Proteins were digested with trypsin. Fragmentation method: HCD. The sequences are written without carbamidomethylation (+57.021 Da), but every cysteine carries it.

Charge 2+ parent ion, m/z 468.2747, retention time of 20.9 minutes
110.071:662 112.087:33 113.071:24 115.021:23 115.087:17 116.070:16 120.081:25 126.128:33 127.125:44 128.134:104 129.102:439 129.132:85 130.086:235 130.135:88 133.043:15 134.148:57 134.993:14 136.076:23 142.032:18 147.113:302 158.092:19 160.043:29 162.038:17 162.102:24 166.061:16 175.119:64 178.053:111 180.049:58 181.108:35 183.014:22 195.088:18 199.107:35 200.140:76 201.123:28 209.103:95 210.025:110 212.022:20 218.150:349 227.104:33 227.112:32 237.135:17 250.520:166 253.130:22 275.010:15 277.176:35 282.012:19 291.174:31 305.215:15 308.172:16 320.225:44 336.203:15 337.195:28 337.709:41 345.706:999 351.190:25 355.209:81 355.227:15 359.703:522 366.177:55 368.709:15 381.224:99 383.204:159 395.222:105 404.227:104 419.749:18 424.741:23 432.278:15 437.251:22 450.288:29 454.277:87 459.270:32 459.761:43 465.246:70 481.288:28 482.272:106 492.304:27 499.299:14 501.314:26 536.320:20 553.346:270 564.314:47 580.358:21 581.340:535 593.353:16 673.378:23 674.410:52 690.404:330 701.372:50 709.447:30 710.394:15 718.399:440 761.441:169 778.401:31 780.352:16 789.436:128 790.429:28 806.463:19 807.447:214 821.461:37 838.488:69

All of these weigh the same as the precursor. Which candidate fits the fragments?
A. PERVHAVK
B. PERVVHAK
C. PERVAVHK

PERVVHAK, choice B. b and y ions matched: 13 for A, 19 for B and 13 for C.

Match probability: 0.99
Assignments:
mz,ion
110.07,immonium H
581.34,b5
359.70,b6²⁺
718.40,b6
129.10,y1-H2O
218.15,y2
690.40,a6
147.11,y1
553.35,y5
130.09,y1-NH3
761.44,a7
383.20,b3
789.44,b7
482.27,b4
395.22,b7²⁺
209.10,int(HA)
454.28,y4
355.21,y3
200.14,y2-H2O
465.25,b4-NH3
838.49,y7
366.18,b3-NH3
701.37,b6-NH3
564.31,b5-NH3
459.76,p-NH3²⁺
821.46,y7-NH3
199.11,a2
277.18,y5²⁺
181.11,int(HA-CO)
227.10,b2
112.09,immonium R-NH3
459.27,p-H2O²⁺
291.17,b5²⁺
709.45,y6
201.12,y2-NH3
492.30,int(RVVH)
351.19,b6-NH3²⁺
437.25,y4-NH3
536.32,y5-NH3
419.75,y7²⁺
237.14,int(VH)
308.17,int(VHA)
355.23,y6²⁺
336.20,int(VVH)